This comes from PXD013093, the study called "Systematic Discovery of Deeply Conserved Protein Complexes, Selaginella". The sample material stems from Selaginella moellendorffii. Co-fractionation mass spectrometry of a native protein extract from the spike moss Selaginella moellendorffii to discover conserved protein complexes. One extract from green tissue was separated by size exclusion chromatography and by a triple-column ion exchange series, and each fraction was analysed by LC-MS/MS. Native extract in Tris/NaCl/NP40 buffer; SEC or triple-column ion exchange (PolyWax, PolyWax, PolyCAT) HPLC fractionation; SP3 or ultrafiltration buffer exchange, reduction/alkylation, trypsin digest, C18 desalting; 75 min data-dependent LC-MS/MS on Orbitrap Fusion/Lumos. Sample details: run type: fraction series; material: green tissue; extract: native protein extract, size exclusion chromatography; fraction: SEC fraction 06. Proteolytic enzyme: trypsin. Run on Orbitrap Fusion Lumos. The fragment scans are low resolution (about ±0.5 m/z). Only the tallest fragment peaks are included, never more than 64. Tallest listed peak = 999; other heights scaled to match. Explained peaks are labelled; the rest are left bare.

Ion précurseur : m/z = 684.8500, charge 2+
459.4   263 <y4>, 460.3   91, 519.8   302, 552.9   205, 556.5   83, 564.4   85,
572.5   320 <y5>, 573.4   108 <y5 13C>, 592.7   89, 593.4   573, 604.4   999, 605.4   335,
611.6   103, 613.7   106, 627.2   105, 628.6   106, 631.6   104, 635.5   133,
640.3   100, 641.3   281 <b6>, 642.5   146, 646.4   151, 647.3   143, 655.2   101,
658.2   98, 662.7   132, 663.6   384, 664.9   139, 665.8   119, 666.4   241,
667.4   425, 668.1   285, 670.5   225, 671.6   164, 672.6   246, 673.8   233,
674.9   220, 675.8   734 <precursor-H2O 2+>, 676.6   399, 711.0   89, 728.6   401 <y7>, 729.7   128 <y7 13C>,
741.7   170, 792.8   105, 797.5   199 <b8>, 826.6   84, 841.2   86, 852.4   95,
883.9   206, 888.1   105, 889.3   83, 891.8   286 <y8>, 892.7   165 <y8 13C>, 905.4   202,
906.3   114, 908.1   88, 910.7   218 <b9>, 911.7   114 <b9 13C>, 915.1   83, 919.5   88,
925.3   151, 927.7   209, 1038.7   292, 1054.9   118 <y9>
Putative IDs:
#1 AAGDYYGVLGVQR (0.99)
Elemental formula: C61H93N17O19
Calculated mass: 1367.6834 Da
Precursor error: +1.5 ppm
Backbone bonds with an ion: 5 of 12
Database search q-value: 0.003
Protein's organism: Selaginella moellendorffii
Precursor neutral mass: 1367.685 Da
Residues the ladder does not order: A1-D4, G7-V8, G10-R13